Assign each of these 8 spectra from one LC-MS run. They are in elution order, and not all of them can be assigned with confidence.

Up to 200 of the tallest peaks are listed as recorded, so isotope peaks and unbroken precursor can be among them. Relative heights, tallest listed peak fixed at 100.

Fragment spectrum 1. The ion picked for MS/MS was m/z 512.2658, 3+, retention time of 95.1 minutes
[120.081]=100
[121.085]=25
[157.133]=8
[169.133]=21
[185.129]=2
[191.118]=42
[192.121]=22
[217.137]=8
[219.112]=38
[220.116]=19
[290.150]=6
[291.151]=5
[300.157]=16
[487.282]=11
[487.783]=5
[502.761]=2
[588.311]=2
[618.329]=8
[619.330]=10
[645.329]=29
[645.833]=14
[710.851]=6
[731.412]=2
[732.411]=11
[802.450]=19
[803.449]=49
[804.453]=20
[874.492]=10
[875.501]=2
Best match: LMNSDGLTGLSNRR as its M+1 isotope
P(correct): 90%
Bond coverage: 5 of 13
Fragment annotation: 803.449 = y7; 487.282 = y9++; 588.311 = y11++; 645.329 = y12++; 710.851 = y13++; 217.137 = a2; 487.783 = y9++ 13C; 645.833 = y12++ 13C; 804.453 = y7 13C

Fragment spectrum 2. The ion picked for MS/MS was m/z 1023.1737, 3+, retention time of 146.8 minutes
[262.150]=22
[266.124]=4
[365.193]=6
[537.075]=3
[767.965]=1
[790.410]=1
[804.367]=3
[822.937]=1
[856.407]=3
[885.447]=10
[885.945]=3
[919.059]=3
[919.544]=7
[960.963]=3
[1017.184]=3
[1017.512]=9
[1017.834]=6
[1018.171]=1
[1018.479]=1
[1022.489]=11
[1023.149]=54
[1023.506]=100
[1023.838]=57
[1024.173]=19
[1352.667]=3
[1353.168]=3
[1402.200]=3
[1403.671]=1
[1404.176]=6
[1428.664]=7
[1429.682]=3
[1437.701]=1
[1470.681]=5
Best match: HGAVLENVVLDANKHADYTDVSLTQN(deam)SR
P(correct): 90%
Bond coverage: 7 of 27
Fragment annotation: 262.150 = y2; 1470.681 = y13; 804.367 = y14++; 960.963 = y17++; 1018.479 = y18++; 266.124 = b3; 365.193 = b4; 1403.671 = b26++; 790.410 = b15-H2O++; 1017.184 = prec-H2O+++; 1017.512 = prec-NH3+++

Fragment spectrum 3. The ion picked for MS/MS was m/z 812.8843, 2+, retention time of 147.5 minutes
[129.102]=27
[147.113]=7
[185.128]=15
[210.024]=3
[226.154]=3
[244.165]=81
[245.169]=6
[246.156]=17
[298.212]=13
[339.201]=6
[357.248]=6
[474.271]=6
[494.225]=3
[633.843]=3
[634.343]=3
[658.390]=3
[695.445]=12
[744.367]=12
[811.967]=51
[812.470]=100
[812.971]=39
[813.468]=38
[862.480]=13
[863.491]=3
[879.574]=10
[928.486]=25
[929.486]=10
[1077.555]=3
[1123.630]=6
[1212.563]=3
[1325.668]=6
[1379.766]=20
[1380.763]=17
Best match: TTNDDSQGFAILDAR as its M+1 isotope
P(correct): 90%
Bond coverage: 5 of 14
Fragment annotation: 246.156 = y2; 474.271 = y4; 658.390 = y6; 862.480 = y8; 1077.555 = y10; 863.491 = y8 13C

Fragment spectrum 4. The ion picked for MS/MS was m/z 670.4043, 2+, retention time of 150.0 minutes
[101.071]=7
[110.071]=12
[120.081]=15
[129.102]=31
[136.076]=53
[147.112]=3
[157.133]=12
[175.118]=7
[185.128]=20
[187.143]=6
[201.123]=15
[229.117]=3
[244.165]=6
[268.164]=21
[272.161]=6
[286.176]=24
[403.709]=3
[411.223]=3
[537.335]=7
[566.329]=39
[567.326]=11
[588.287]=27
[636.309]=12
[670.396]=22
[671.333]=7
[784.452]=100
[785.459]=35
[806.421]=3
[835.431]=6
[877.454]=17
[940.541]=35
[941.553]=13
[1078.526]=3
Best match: LATLGVPLEAVQK as its M+1 isotope
P(correct): 90%
Bond coverage: 5 of 12
Fragment annotation: 147.112 = y1; 784.452 = y7; 940.541 = y9; 185.128 = b2; 286.176 = b3; 129.102 = y1-H2O; 268.164 = b3-H2O; 537.335 = b6-H2O; 157.133 = a2; 272.161 = TLG internal; 411.223 = PLEA internal; 101.071 = Q immonium; 785.459 = y7 13C

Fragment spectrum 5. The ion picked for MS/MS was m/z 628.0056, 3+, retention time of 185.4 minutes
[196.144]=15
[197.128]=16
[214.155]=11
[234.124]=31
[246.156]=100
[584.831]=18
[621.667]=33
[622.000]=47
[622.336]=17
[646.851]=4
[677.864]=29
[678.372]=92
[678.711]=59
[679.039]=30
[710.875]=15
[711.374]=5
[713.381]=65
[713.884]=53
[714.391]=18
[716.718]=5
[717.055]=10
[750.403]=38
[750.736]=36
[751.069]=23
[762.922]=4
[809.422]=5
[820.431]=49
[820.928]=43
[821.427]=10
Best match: QLDVAADALRLPAWDAR as its M+1 isotope
P(correct): 90%
Bond coverage: 6 of 16
Fragment annotation: 246.156 = y2; 584.831 = y10++; 677.864 = y12++; 713.381 = y13++; 762.922 = y14++; 820.431 = y15++; 809.422 = b15-H2O++; 214.155 = a2; 621.667 = prec-H2O+++; 622.000 = prec-NH3+++; 622.336 = prec-NH3+++ 13C; 678.372 = y12++ 13C; 713.884 = y13++ 13C; 714.391 = y13++ 13C2; 820.928 = y15++ 13C; 821.427 = y15++ 13C2

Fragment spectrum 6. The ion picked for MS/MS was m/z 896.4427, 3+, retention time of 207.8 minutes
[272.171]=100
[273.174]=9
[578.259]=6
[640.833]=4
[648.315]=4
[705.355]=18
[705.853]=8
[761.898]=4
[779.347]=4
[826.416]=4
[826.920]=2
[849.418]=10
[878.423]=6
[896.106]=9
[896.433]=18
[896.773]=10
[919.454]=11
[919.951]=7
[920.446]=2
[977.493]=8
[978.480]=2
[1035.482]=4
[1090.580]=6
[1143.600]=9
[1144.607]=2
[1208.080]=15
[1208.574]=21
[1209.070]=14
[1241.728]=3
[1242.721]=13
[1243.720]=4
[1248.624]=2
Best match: RPTAQLLMTMHELEGEPFFADPR as its M+1 isotope
P(correct): 45%
Other candidates: RPTAQLLMTMHEIEGEPFFADPR as its M+1 isotope, probability 45%
Mass alone cannot separate the I and L versions.
Fragment annotation, assuming the first: 272.171 = y2; 849.418 = y7; 978.480 = y8; 1035.482 = y9; 1143.600 = b10; 640.833 = b11++; 705.355 = b12++; 761.898 = b13++; 826.416 = b14++; 919.454 = b16++; 1208.080 = b21++; 896.106 = prec+++; 578.259 = PFFAD internal; 273.174 = y2 13C; 705.853 = b12++ 13C; 826.920 = b14++ 13C; 896.433 = prec+++ 13C; 896.773 = prec+++ 13C2; 919.951 = b16++ 13C; 920.446 = b16++ 13C2; 1144.607 = b10 13C; 1208.574 = b21++ 13C; 1209.070 = b21++ 13C2

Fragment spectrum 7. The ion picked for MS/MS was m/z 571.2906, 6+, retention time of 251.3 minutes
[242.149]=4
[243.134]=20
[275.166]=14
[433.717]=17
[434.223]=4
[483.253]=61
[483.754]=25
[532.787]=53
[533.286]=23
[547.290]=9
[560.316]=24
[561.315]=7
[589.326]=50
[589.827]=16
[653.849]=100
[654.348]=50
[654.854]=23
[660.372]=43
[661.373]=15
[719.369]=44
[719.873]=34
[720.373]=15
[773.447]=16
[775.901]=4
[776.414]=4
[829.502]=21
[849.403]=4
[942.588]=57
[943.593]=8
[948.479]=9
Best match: GKDVFIIQPTC(cam)APTNDNLMELVVMADAFRR as its M+1 isotope
P(correct): 85%
Bond coverage: 11 of 29
Fragment annotation: 275.166 = y4++; 433.717 = y7++; 483.253 = y8++; 532.787 = y9++; 589.326 = y10++; 653.849 = y11++; 719.369 = y12++; 775.901 = y13++; 547.290 = b5; 660.372 = b6; 773.447 = b7; 849.403 = y7-NH3; 948.479 = y8-NH3; 242.149 = IQ internal; 243.134 = EL internal; 434.223 = y7++ 13C; 483.754 = y8++ 13C; 533.286 = y9++ 13C; 589.827 = y10++ 13C; 654.348 = y11++ 13C; 654.854 = y11++ 13C2; 661.373 = b6 13C; 719.873 = y12++ 13C; 720.373 = y12++ 13C2

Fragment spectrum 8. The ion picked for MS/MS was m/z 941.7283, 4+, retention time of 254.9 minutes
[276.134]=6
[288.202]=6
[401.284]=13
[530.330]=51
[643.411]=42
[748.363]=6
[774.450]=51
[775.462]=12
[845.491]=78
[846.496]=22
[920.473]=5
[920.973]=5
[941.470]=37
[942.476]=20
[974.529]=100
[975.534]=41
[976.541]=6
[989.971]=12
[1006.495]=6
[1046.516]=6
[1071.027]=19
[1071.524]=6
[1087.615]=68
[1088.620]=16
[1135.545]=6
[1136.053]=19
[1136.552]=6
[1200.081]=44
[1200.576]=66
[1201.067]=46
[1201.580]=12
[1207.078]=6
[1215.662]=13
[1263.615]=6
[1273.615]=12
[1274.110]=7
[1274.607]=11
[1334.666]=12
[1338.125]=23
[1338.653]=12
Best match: unassigned

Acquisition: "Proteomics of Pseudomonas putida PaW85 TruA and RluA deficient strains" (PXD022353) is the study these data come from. The sample analysed here came from Pseudomonas putida KT2440. Recorded for this sample: strain: PaW85 (KT2440 isogenic); material: whole cells; genotype: rluA deletion; medium: M9 glucose + casamino acids; time: mid-log phase. Protease used: trypsin. Measured on LTQ Orbitrap XL.